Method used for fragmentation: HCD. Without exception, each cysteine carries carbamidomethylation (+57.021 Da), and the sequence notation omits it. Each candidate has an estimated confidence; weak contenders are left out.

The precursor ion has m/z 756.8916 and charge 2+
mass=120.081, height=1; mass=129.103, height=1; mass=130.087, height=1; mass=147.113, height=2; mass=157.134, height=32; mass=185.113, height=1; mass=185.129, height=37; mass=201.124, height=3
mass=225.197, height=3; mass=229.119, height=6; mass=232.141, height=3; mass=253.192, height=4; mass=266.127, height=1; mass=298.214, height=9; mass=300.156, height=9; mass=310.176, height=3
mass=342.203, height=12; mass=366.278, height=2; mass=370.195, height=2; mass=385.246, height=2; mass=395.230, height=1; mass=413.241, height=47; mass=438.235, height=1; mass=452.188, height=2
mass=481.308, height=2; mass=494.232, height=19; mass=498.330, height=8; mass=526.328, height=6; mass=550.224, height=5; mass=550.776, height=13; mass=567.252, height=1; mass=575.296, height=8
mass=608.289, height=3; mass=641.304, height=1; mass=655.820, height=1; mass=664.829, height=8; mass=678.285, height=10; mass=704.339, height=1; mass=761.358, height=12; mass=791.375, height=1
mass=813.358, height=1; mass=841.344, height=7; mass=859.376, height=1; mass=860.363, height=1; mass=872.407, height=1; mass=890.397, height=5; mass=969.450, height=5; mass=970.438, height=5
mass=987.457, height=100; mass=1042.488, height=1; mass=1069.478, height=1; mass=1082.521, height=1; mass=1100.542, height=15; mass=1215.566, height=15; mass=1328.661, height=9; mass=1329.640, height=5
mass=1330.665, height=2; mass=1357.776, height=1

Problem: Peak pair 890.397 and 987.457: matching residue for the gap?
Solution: The residue mass of proline (P) is 97.053, which matches the gap of 97.060.

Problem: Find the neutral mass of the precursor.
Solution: Mass (neutral) 1511.769 Da, computed as (m/z − 1.00728) × 2.

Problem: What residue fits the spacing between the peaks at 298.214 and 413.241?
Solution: Difference 115.027, in line with aspartate (D) (residue mass 115.027).

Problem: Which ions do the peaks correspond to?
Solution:
147.11 → y1 +K
310.18 → y2 +Y
438.24 → y3 +Q
575.30 → y4 +H
704.34 → y5 +E
761.36 → y6 +G
890.40 → y7 +E
987.46 → y8 +P
494.23 → y8++
1100.54 → y9 +L
550.78 → y9++
1215.57 → y10 +D
608.29 → y10++
1328.66 → y11 +L
664.83 → y11++
185.13 → b2 +AI
298.21 → b3 +L
413.24 → b4 +D
526.33 → b5 +L
129.10 → y1-H2O
130.09 → y1-NH3
969.45 → y8-H2O
970.44 → y8-NH3
1082.52 → y9-H2O
655.82 → y11-H2O++
395.23 → b4-H2O
157.13 → a2
385.25 → a4
498.33 → a5
201.12 → internal LD-CO
229.12 → internal LD
266.13 → internal HQ
342.20 → internal ILD
452.19 → internal GEHQ
550.22 → internal PEGEH
678.29 → internal PEGEHQ

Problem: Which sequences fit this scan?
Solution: {"AILDLPEGEHQYK": 0.99}

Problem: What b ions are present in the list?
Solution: b2, b3, b4 and b5.

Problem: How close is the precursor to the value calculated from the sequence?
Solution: Computed m/z 756.8883, giving +4.4 ppm error.

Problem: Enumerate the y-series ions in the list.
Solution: y1, y2, y3, y4, y5, y6, y7, y8, y9, y10 and y11.